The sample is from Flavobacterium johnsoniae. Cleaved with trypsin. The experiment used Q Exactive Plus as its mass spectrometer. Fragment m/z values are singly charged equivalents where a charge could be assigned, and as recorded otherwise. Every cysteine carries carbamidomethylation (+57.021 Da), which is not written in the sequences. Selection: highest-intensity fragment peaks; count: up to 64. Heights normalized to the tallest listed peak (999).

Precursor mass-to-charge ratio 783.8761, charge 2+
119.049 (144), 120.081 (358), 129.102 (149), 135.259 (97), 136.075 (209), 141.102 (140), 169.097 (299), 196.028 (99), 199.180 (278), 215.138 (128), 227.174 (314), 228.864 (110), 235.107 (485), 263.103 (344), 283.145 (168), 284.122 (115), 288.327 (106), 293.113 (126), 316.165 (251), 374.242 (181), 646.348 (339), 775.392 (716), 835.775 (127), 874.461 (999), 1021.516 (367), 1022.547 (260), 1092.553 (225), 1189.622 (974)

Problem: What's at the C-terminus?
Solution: Residue: arginine (R).

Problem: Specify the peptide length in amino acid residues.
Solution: Residue count: 14.

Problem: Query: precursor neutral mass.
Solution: Mass (neutral) 1565.738 Da, computed as (m/z − 1.00728) × 2.

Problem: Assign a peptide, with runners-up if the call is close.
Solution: {"DFDPAFVESELAAR": "99%"}

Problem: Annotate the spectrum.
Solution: 120.081 is immonium F, 141.102 is internal PA-28, 169.097 is internal PA, 235.107 is a2, 263.103 is b2, 284.122 is internal DPA, 316.165 is internal PAF, 646.348 is y6, 775.392 is y7, 874.461 is y8, 1021.516 is y9, 1092.553 is y10, 1189.622 is y11

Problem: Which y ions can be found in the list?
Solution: y6, y7, y8, y9, y10 and y11.

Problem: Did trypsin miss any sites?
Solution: None were missed.

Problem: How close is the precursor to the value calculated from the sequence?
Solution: theoretical_mz=783.8754; error=+0.9 ppm.